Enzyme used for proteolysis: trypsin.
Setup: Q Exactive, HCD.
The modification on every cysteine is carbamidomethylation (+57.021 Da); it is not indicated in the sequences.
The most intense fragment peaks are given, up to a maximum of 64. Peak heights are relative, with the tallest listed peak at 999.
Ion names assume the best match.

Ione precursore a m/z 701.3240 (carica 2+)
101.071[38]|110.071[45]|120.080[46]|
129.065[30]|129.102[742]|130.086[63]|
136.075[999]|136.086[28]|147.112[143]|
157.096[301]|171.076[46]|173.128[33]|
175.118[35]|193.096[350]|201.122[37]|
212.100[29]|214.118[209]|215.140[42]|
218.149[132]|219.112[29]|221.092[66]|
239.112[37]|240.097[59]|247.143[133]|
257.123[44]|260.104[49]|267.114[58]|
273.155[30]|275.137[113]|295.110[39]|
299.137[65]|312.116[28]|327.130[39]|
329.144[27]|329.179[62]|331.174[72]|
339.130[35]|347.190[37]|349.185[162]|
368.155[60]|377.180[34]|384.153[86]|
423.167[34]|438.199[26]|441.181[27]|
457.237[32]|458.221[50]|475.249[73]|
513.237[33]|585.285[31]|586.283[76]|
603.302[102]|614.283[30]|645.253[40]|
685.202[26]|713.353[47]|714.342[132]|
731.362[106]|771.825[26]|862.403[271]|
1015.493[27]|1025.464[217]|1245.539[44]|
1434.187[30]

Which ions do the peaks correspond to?
147.112 y1; 218.149 y2; 347.190 y3; 475.249 y4; 603.302 y5; 731.362 y6; 862.403 y7; 1025.464 y8; 513.237 y8++; 1245.539 y10; 157.096 b2; 214.118 b3; 377.180 b4; 130.086 y1-NH3; 201.122 y2-NH3; 329.179 y3-H2O; 457.237 y4-H2O; 458.221 y4-NH3; 586.283 y5-NH3; 713.353 y6-H2O; 714.342 y6-NH3; 129.102 a2; 349.185 a4; 193.096 int GY-CO; 221.092 int GY; 257.123 int QQ; 260.104 int MQ; 267.114 int YM-CO; 295.110 int YM; 299.137 int YY-CO; 327.130 int YY; 329.144 int QEA; 384.153 int GYY; 423.167 int YMQ; 101.071 imm. Q; 136.075 imm. Y

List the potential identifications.
GVGYYMQQQEAK - 0.99

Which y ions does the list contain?
y1, y2, y3, y4, y5, y6, y7, y8 and y10.

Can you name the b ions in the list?
b2, b3 and b4.

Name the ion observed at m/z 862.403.
m/z 862.403: y7, the last 7 residues (MQQQEAK), charge 1+.